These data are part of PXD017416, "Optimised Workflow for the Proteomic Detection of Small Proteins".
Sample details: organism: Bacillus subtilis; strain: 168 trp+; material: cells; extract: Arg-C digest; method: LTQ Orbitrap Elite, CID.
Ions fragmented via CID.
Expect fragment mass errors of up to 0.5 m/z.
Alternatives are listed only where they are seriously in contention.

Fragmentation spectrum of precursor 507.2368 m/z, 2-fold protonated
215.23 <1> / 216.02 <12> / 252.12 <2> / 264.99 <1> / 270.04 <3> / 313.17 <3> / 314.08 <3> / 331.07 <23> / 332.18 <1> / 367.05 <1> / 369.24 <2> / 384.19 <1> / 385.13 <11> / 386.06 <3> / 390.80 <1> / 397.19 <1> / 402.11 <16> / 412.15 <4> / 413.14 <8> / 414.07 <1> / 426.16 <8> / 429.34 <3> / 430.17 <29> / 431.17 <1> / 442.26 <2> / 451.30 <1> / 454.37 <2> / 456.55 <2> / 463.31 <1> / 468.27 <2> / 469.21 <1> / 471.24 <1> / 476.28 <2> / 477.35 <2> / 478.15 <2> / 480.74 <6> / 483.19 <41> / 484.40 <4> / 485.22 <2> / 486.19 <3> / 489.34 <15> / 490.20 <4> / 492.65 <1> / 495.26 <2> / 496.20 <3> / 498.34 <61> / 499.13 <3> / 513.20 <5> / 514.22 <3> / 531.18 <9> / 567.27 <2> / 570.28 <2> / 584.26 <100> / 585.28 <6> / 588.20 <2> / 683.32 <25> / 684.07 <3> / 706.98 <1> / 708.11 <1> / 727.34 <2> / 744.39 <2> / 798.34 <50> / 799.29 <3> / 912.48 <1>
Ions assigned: 270.04: y2; 369.24: y3; 426.16: y4; 483.19: y5; 584.26: y6; 683.32: y7; 798.34: y8; 216.02: b2; 331.07: b3; 430.17: b4; 531.18: b5; 588.20: b6; 744.39: b8; 313.17: b3-H2O; 412.15: b4-H2O; 413.14: b4-NH3; 513.20: b5-H2O; 402.11: a4; 498.34: p-H2O++; 414.07: b4-NH3 isotope; 431.17: b4 isotope; 585.28: y6 isotope; 799.29: y8 isotope
Peptide: TNDVTGGVNH, 99%
Modified residues: none
Error: +1.6 ppm
Cleavages seen: 7 of 9
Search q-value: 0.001
Precursor neutral mass: 1012.459 Da
Cleavage: one end was not made by the enzyme
Residues the ladder does not order: T1-N2, N9-H10